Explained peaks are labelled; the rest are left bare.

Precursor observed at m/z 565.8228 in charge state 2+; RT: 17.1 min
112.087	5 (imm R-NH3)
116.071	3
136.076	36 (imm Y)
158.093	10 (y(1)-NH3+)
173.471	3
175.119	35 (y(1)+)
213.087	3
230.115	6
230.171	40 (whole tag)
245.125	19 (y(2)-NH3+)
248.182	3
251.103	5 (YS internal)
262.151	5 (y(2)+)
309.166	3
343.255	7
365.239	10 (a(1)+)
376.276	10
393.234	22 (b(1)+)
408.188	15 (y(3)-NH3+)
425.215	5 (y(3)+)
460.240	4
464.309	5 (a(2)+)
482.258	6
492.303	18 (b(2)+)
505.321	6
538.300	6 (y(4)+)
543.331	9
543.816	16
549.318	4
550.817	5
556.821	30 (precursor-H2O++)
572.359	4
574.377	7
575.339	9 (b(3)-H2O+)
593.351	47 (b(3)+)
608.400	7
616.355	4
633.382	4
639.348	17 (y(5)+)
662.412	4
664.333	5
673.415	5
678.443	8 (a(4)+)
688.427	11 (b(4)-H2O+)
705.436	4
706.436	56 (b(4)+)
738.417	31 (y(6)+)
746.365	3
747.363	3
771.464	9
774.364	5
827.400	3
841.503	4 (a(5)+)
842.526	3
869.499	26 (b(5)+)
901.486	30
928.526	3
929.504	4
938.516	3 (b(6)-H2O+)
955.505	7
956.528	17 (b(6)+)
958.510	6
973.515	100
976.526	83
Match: [TMT6plex]-YVTIYSR
Reliability: 0.99
Other possibilities: nothing close
Molecular formula: C50[13C]4H84N11[15N]O14; Calculated monoisotopic mass: 1129.6334 Da; Matched intensity: 56%; Protein: 40S ribosomal protein S6 (CHLRE_09g400650v5, A8J1G8); Residues: 158-164; Observed mass: 1129.631 Da

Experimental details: Derived from Chlamydomonas reinhardtii. Recorded for this sample: material: extracellular vesicles from culture medium. Proteolysis was carried out with trypsin. MS instrument: Orbitrap Fusion | fragmentation: HCD.